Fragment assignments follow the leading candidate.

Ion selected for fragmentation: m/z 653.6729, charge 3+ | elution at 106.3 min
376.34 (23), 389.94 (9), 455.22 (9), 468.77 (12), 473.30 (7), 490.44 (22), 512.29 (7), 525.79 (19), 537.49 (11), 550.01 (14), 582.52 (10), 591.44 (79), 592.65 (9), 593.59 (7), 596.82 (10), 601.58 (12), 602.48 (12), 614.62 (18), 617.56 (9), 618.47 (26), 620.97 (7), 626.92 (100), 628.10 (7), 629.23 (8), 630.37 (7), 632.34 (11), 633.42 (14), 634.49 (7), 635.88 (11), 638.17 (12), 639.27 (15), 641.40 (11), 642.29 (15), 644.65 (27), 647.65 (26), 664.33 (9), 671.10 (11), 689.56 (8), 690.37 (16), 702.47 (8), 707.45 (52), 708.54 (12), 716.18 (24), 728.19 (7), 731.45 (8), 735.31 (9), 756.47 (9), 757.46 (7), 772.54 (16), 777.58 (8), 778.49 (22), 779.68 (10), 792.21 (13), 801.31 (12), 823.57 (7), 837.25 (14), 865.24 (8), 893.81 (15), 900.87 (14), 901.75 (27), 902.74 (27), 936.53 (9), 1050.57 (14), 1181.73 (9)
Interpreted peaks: 376.34 y1 +K[TMT6plex], 490.44 y2 +N, 707.45 y4 +GC[Carbamidomethyl], 778.49 y5 +A, 389.94 y5(2+), 455.22 y6(2+) +M, 512.29 y7(2+) +N, 823.57 b5, 936.53 b6 +L, 468.77 b6(2+), 1050.57 b7 +N, 525.79 b7(2+), 1181.73 b8 +M, 591.44 b8(2+), 626.92 b9(2+) +A, 473.30 y2-NH3, 690.37 y4-NH3, 731.45 y11-H2O(2+), 582.52 b8-H2O(2+), 633.42 y9(2+) or y3-NH3, 708.54 y4 isotope, 779.68 y5 isotope
Best match: [TMT6plex]-YSLTELNMAGC[Carbamidomethyl]NK[TMT6plex] 99%
Mods: a TMT 6/10/11-plex tag on the N-terminus, carbamidomethylation on C11 and a TMT 6/10/11-plex tag on K13
Molecular formula: C78[13C]8H141N19[15N]2O26S2
Calculated monoisotopic mass: 1958.0007 Da
Mass error: -2.0 ppm
Intensity explained: 46%
Backbone bonds with an ion: 7 of 12
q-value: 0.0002
Protein's organism: Homo sapiens
Neutral mass: 1957.997 Da
Residues whose order the peaks leave open: Y1-E5, G10-C11

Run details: The sample was sourced from Homo sapiens. Proteolysis: trypsin. The measurements used Orbitrap Fusion Lumos as the mass spectrometer and CID for fragmentation. Fragment masses are of low resolution, good to about 0.5 m/z.